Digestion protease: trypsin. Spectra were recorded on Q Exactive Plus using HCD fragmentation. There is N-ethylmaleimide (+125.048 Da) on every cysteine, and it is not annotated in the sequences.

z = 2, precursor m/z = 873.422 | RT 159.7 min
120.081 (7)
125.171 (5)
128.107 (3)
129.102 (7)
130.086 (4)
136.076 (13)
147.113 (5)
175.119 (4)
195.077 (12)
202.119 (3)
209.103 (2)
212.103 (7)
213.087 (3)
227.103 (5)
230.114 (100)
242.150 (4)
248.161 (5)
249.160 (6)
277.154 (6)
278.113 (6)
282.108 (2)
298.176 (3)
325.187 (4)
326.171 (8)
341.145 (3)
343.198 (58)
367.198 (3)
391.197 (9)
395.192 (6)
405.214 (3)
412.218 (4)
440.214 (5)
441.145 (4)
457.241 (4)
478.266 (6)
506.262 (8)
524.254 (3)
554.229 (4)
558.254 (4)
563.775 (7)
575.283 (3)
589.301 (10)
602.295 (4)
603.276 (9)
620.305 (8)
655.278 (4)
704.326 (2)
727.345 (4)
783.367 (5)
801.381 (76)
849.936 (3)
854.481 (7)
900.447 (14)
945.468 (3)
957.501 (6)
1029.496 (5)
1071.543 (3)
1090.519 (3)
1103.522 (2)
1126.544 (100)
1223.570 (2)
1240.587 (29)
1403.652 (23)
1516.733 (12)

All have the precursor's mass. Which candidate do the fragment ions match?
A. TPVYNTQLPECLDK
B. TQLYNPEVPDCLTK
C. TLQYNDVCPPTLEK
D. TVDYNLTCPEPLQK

B, namely TQLYNPEVPDCLTK.

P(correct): 99%
Assignments: 129.102 y1-H2O | 130.086 y1-NH3 | 136.076 immonium Y | 147.113 y1 | 202.119 a2 | 212.103 b2-H2O | 213.087 b2-NH3 | 227.103 PE internal | 230.114 b2 | 242.150 QL internal | 248.161 y2 | 249.160 LY-CO internal | 277.154 LY internal | 278.113 YN internal | 325.187 b3-H2O | 326.171 b3-NH3 | 341.145 NPE internal | 343.198 b3 | 391.197 LYN internal | 405.214 QLY internal | 440.214 NPEV internal | 441.145 PDC internal | 478.266 a4 | 506.262 b4 | 554.229 PDCL internal | 563.775 y9++ | 589.301 y4 | 602.295 b5-H2O | 603.276 b5-NH3 | 620.305 b5 | 655.278 PDCLT internal | 704.326 y5 | 783.367 y6-H2O | 801.381 y6 | 900.447 y7 | 945.468 b8 | 1029.496 y8 | 1126.544 y9 | 1223.570 y10-NH3 | 1240.587 y10 | 1403.652 y11 | 1516.733 y12